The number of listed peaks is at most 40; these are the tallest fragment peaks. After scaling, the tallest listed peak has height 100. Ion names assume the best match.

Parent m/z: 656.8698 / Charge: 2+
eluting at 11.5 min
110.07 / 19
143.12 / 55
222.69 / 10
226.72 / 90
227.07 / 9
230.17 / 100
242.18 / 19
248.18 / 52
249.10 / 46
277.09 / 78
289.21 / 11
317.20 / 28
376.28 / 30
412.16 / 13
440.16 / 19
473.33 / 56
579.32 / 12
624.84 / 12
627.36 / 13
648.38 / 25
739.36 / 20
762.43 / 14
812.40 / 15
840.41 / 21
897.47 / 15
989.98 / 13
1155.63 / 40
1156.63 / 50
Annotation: y1 +K[TMT6plex] = 376.28; y2 +P = 473.33; y5 +YC[Carbamidomethyl]T = 897.47; b1 +[TMT6plex]-S = 317.20; b4 +VYC[Carbamidomethyl] = 739.36; b5 +T = 840.41; a1 = 289.21; a5 = 812.40; whole tag = 230.17
First choice: [TMT6plex]-SVYC[Carbamidomethyl]TPK[TMT6plex] [0.99]
Elemental formula: C53[13C]8H99N11[15N]2O16S
Bonds covered: 5 of 6
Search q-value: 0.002

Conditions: Organism of origin: Arabidopsis thaliana. Peptides were produced with trypsin as the protease. How were the spectra acquired? On Q Exactive, using HCD.